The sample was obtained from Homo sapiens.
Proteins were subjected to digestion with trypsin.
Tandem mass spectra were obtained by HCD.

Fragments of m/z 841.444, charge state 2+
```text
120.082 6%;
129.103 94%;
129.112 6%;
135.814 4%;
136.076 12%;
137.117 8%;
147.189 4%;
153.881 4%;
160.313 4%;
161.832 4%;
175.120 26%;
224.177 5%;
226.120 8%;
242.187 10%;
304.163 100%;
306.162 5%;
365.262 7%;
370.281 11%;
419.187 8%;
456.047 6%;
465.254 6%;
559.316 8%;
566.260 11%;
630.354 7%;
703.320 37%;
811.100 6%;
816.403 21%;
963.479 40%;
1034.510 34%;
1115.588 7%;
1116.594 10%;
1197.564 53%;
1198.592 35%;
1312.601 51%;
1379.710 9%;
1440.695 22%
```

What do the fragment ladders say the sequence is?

The precursor ion (m/z 841.444, charge 2+) has a neutral mass of 1680.873 Da.

y ladder, read from the C-terminal end, beginning with water plus a proton (19.018):
y1 175.120: +156.102 = R
y2 304.163: +129.043 = E
y3 419.187: +115.024 = D
y4 566.260: +147.073 = F
y5 703.320: +137.060 = H
y6 816.403: +113.083 = L/I
y7 963.479: +147.076 = F
y8 1034.510: +71.031 = A
y9 1197.564: +163.054 = Y
y10 1312.601: +115.037 = D
y11 1440.695: +128.094 = K
Last y -> MH+ (whole peptide): 241.19 = a mass that would fit K + L/I

b ions: N-terminus first, starting mass one proton (1.007):
b2 242.187: +241.180 = a mass that would fit K + L/I
b3 370.281: +128.094 = K

Together the steps give [gap 241.180]KDYAFLHFDER, with each open stretch written as its mass. I and L are not distinguished.

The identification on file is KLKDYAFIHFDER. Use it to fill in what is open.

241.180: KL, 241.179 by calculation
The whole peptide comes to 1680.862 Da, against 1680.873 measured.

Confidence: high
Ions assigned:
120.082: immonium F
136.076: immonium Y
175.120: y1
224.177: b2-H2O
242.187: b2
304.163: y2
370.281: b3
419.187: y3
566.260: y4
703.320: y5
816.403: y6
963.479: y7
1034.510: y8
1197.564: y9
1312.601: y10
1440.695: y11